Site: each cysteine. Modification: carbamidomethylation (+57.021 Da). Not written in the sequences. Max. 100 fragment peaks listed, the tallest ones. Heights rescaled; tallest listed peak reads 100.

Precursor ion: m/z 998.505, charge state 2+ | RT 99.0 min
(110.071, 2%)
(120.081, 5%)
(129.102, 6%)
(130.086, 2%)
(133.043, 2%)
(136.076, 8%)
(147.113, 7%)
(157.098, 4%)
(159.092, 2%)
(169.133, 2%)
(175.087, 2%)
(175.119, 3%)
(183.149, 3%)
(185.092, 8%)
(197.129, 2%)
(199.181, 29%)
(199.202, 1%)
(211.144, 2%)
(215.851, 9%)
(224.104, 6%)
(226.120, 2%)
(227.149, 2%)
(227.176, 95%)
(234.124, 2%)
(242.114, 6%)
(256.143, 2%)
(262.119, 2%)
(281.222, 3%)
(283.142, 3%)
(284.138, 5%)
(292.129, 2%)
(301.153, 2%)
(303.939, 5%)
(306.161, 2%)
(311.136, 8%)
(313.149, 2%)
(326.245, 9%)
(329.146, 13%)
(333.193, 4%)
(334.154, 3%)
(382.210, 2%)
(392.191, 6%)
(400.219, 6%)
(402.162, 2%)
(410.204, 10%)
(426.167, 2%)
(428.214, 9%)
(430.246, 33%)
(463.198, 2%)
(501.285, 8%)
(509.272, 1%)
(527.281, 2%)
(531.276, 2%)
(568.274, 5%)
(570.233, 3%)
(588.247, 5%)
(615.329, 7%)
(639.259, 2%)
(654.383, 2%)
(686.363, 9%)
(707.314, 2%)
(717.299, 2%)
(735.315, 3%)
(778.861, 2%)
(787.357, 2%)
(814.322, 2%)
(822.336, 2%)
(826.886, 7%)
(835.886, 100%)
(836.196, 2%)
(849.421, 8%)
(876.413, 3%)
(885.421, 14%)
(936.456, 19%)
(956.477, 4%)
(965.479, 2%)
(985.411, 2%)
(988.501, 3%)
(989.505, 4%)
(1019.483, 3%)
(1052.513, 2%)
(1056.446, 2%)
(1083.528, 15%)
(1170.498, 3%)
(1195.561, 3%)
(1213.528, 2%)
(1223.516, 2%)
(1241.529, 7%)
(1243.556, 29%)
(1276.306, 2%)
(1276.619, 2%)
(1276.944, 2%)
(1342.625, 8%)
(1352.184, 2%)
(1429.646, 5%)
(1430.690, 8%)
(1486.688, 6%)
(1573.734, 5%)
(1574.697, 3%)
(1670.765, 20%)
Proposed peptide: LLVPSGSVCFSYANAPWK - 99%
Modified residues: only the fixed ones | Monoisotopic mass: 1994.9924 Da | Intensity explained: 75% | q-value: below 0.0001 | Protein: Myosin XVB (Myo15b, I7HPW8) | Taxon: Mus musculus | Neutral mass: 1994.995 Da | Stretches of unproven order: none
Identified fragments: 147.113 y1 +K; 333.193 y2 +W; 430.246 y3 +P; 501.285 y4 +A; 615.329 y5 +N; 686.363 y6 +A; 849.421 y7 +Y; 936.456 y8 +S; 1083.528 y9 +F; 1243.556 y10 +C; 1342.625 y11 +V; 1429.646 y12 +S; 1486.688 y13 +G; 787.357 y14(2+) +S; 1670.765 y15 +P; 835.886 y15(2+); 885.421 y16(2+) +V; 227.176 b2 +LL; 326.245 b3 +V; 654.383 b7; 129.102 y1-H2O; 130.086 y1-NH3; 826.886 y15-H2O(2+); 876.413 y16-H2O(2+); 199.181 a2; 989.505 parent-H2O(2+); 157.098 internal PS-CO; 169.133 internal VP-CO; 185.092 internal PS; 197.129 internal VP; 224.104 internal PSG-H2O; 242.114 internal PSG; 256.143 internal PW-CO; 283.142 internal NAP; 284.138 internal PW; 329.146 internal PSGS; 428.214 internal PSGSV; 588.247 internal PSGSVC; 120.081 F immonium; 133.043 C(cam) immonium; 136.076 Y immonium; 159.092 W immonium

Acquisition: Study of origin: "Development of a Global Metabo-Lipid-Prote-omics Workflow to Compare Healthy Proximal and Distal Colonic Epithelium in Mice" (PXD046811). The sample was prepared from Mus musculus. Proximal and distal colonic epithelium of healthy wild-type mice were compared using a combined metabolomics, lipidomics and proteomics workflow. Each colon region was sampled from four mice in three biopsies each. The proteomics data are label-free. Recorded for this sample: genotype: wild type; health: healthy. Cleaved with trypsin. Acquisition: HCD on Q Exactive HF-X.